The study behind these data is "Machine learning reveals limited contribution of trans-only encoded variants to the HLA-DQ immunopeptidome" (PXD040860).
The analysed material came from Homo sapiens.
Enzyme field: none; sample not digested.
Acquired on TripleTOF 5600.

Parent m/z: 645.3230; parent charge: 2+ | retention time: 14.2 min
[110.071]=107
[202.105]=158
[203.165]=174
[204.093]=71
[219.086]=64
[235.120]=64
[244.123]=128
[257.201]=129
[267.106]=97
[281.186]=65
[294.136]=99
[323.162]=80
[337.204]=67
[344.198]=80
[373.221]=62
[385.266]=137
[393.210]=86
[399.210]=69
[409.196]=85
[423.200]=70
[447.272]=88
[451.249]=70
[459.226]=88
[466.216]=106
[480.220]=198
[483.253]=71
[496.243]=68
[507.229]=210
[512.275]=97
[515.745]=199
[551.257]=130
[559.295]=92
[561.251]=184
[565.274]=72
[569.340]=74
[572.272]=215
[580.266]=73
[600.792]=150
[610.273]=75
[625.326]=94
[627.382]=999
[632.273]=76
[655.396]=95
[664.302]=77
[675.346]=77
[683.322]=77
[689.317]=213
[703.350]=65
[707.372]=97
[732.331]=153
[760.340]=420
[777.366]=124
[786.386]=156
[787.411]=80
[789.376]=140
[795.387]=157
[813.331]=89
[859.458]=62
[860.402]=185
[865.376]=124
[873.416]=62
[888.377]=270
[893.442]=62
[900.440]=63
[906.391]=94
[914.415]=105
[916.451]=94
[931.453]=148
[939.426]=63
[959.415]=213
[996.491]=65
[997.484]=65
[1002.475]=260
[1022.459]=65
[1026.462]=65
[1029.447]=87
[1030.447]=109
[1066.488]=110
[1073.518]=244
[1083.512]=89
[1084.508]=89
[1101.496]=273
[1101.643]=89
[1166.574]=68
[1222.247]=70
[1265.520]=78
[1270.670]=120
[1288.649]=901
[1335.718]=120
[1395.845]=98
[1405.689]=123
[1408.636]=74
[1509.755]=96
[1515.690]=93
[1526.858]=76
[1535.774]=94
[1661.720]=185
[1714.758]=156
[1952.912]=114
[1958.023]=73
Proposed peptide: ASRDMAGAQAAAVA 0.90
Chemical formula: C51H88N18O19S
Theoretical neutral mass: 1288.6194 Da
Matched intensity: 27%
Cleavages seen: 10 of 13
Fragment ions: 760.340 b8, 1101.496 b12, 888.377 b9, 1002.475 a11, 1073.518 a12, 959.415 b10, 689.317 b7, 507.229 b11-NH3++, 515.745 b11++, 480.220 b10++, 860.402 y10, 561.251 b5, 600.792 b13++, 551.257 b12++, 1030.447 b11, 1084.508 b12-NH3, 1083.512 b12-H2O, 632.273 b6